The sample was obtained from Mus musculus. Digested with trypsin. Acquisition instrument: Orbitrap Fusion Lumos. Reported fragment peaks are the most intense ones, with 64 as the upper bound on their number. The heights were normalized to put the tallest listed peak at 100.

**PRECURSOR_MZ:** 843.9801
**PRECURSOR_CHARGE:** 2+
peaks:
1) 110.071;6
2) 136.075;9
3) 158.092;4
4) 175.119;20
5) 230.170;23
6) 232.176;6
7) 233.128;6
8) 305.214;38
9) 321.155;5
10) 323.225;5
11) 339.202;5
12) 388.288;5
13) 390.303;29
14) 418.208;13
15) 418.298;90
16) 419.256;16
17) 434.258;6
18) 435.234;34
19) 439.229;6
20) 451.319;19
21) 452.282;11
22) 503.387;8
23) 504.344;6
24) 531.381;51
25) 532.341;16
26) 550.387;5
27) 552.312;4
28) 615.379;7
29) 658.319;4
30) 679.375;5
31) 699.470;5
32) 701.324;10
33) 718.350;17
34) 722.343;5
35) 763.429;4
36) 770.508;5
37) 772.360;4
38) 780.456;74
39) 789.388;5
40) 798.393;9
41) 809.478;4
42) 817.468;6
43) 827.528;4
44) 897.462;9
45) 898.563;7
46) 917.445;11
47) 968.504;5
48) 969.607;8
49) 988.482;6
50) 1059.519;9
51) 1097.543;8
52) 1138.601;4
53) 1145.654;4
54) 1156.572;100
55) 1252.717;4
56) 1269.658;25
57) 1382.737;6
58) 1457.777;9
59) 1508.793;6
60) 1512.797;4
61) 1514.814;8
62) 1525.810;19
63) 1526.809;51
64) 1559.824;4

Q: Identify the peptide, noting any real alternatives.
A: [+304.2071]-LLPAAGAAPGEPYR
Posterior probability: 99%

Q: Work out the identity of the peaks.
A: y1 at 175.12; y3 at 435.23; y6 at 718.35; y7 at 789.39; y9 at 917.45; y10 at 988.48; y11 at 1059.52; y12 at 1156.57; y13 at 1269.66; b1 at 418.30; b2 at 531.38; b4 at 699.47; b5 at 770.51; b6 at 827.53; b7 at 898.56; b8 at 969.61; b11 at 1252.72; y1-NH3 at 158.09; y2-NH3 at 321.16; y3-NH3 at 418.21; y6-NH3 at 701.32; y7-NH3 at 772.36; a1 at 390.30; a2 at 503.39; internal-PAAGAA at 439.23; Y immonium at 136.08; whole tag at 305.21